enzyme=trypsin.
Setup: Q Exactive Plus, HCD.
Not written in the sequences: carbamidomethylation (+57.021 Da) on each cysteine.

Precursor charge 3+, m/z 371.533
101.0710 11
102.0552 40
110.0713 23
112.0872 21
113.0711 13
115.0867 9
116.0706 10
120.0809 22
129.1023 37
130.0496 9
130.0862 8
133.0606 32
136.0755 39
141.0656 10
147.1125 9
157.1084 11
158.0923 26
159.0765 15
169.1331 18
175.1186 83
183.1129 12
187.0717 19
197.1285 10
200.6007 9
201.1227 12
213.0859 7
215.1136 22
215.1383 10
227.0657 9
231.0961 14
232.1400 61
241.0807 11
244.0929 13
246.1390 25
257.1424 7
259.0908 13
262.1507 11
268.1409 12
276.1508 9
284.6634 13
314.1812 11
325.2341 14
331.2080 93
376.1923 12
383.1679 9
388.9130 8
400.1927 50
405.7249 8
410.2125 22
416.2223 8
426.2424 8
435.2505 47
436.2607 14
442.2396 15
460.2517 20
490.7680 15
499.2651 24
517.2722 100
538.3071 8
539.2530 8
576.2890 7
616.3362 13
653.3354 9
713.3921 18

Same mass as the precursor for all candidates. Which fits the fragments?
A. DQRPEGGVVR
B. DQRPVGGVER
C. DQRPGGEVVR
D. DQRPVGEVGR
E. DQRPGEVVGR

D, sequence DQRPVGEVGR.

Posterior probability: 99%
Fragment matches: 101.07 [immonium Q] | 102.06 [immonium E] | 112.09 [immonium R-NH3] | 157.11 [y1-H2O] | 158.09 [y1-NH3] | 159.08 [internal GE-CO] | 169.13 [internal PV-CO] | 175.12 [y1] | 187.07 [internal GE] | 197.13 [internal PV] | 200.60 [b3^2+] | 215.11 [y2-NH3] | 227.07 [b2-NH3] | 232.14 [y2] | 244.09 [b2] | 314.18 [y3-NH3] | 331.21 [y3] | 383.17 [b3-NH3] | 400.19 [b3] | 426.24 [y8-H2O^2+] | 435.25 [y8^2+] | 442.24 [y4-H2O] | 460.25 [y4] | 490.77 [y9-NH3^2+] | 499.27 [y5-H2O] | 517.27 [y5] | 616.34 [y6] | 653.34 [b6] | 713.39 [y7]